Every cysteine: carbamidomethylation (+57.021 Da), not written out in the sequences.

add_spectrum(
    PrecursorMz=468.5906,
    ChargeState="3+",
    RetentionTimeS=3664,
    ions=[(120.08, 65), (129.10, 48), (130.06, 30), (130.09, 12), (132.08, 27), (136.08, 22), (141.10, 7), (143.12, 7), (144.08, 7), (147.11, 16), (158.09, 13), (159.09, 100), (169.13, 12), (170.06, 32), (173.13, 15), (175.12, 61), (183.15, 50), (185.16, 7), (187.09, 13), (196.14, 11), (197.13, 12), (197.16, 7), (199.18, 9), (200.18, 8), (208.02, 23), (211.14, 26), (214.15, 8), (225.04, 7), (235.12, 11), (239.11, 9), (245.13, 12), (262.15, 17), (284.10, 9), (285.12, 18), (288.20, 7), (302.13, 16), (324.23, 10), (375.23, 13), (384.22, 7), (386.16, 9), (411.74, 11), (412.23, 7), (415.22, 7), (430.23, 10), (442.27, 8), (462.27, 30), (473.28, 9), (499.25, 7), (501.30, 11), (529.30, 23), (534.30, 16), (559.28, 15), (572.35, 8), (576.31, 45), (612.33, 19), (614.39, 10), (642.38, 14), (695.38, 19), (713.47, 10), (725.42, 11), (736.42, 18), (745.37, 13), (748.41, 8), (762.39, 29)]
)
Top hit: KVSDVIWNSLSR 99%
Modifications: none; Chemical formula: C62H102N18O19; Monoisotopic mass: 1402.7569 Da; Matched intensity: 41%; Cleavages seen: 8 of 11; Source protein: Menin (Men1, O88559); Position in protein: 120-131; Species: Mus musculus; Observed mass: 1402.750 Da; Order taken from the database: K1-D4
Peak labels:
m/z 159.09: imm(W)
m/z 175.12: y1
m/z 576.31: y5
m/z 462.27: y4
m/z 762.39: y6
m/z 211.14: b2-NH3
m/z 529.30: b5
m/z 262.15: y2
m/z 302.13: int. VSD
m/z 559.28: y5-NH3
m/z 642.38: b6
m/z 158.09: y1-NH3
m/z 375.23: y3
m/z 745.37: y6-NH3
m/z 245.13: y2-NH3
m/z 501.30: a5
m/z 614.39: a6
m/z 430.23: b4
m/z 200.18: a2
m/z 415.22: int. SDVI

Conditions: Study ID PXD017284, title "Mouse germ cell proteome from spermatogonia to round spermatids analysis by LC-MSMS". The sample was sourced from Mus musculus. The sample: material: male germ cells; fraction: fraction 5. The protease used was trypsin. Instrument = Q Exactive HF; fragmentation = HCD.